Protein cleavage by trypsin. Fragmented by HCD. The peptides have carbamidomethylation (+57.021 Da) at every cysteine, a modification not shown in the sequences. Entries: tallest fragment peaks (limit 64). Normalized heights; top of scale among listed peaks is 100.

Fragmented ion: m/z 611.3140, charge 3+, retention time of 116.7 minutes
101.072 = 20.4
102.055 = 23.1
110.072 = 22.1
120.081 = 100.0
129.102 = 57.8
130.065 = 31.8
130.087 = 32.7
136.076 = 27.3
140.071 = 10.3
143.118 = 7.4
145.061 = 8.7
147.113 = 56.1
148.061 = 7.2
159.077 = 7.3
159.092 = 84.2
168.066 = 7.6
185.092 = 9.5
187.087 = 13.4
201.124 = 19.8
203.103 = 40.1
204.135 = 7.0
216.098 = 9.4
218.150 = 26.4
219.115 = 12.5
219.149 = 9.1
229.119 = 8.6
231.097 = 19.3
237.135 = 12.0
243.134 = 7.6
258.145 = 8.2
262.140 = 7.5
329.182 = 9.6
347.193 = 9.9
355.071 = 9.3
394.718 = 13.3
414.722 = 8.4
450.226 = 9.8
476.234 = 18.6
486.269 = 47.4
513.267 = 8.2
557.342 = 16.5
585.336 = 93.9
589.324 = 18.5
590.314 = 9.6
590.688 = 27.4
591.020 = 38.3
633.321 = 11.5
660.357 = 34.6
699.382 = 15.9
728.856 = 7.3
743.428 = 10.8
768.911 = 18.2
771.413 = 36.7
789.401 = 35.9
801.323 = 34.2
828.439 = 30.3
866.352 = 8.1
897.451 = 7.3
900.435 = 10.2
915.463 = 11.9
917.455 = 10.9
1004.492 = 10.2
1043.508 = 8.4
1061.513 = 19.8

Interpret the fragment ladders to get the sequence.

Precursor m/z 611.3140, charge 3+, neutral mass 1830.920 Da.

In the y series, reading runs from the C-terminus and begins at water plus a proton (19.018):
y1 147.113: +128.095 = K
y2 218.150: +71.037 = A
y3 347.193: +129.043 = E
y4 476.234: +129.041 = E
y5 589.324: +113.090 = L/I
y6 660.357: +71.033 = A
y7 789.401: +129.044 = E
y8 917.455: +128.054 = Q
y9 1004.492: +87.037 = S
y10 1061.513: +57.021 = G
What remains between the final y ion and the whole peptide (MH+)? 770.41 = an open gap

Reading from the N-terminal end, the b series starts at a proton (1.007):
b ion 486.269: +485.262 = an open gap
b ion 585.336: +99.067 = V
b ion 771.413: +186.077 = W
b ion 828.439: +57.026 = G
b ion 915.463: +87.024 = S

These steps get as far as {485.262}VWGSQEALEEAK, leaving the gaps open. L = Leu or Ile.

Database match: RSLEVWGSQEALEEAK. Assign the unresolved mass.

Gap 485.262 -> RSLE (485.260)
Peptide mass: 1830.911 Da (calculated).

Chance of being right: 99%
Peak identities:
ion	m/z
y1	147.113
y2	218.150
y3	347.193
y4	476.234
y5	589.324
y6	660.357
y7	789.401
y8	917.455
y9	1004.492
y10	1061.513
b4	486.269
b5	585.336
b6	771.413
b7	828.439
b7^2+	414.722
b8	915.463
y1-18	129.102
y1-17	130.087
y2-17	201.124
y3-18	329.182
y8-17	900.435
y8-18^2+	450.226
b8-18	897.451
b9-18^2+	513.267
a5	557.342
internal GS	145.061
internal SQ	216.098
internal EV	229.119
internal LE	243.134
Q immonium	101.072
E immonium	102.055
W immonium	159.092